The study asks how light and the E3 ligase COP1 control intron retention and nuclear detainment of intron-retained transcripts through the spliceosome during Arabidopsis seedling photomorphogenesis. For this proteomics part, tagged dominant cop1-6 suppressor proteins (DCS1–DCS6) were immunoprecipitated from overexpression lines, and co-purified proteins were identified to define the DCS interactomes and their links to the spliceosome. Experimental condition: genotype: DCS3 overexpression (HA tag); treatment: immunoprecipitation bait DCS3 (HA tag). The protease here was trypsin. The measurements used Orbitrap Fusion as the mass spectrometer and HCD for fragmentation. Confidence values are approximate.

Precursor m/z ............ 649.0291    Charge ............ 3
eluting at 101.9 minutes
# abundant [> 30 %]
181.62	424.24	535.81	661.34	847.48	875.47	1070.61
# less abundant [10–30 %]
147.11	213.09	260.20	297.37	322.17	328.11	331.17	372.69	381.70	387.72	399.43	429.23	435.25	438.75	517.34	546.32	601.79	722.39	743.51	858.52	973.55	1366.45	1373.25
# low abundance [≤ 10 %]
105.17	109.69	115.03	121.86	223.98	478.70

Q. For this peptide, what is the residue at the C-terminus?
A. Lysine (K)

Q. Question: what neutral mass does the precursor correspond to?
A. 1944.065 Da; that is (m/z − 1.00728) times 3.

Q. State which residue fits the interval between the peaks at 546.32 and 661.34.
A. For a gap of 115.02, the match is aspartate (D), with residue mass 115.03.

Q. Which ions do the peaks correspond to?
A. [(147.11, "y1"), (213.09, "PD internal"), (260.20, "y2"), (322.17, "b6-H2O++"), (328.11, "PDD internal"), (331.17, "b6++"), (372.69, "b7-H2O++"), (381.70, "b7++"), (429.23, "b8-H2O++"), (517.34, "y5"), (535.81, "y10++"), (546.32, "b5"), (601.79, "b11++"), (661.34, "b6"), (743.51, "y7"), (847.48, "a8"), (858.52, "y8"), (875.47, "b8"), (973.55, "y9"), (1070.61, "y10")]

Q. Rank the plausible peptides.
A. RGGFKDTLPDDLLASVLK
Confidence in the match: 99%
Other candidates: none in contention

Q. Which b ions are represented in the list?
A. b5, b6, b7, b8 and b11.

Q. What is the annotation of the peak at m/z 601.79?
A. mz=601.79; ion=b11++; description=the first 11 residues (RGGFKDTLPDD), charge 2+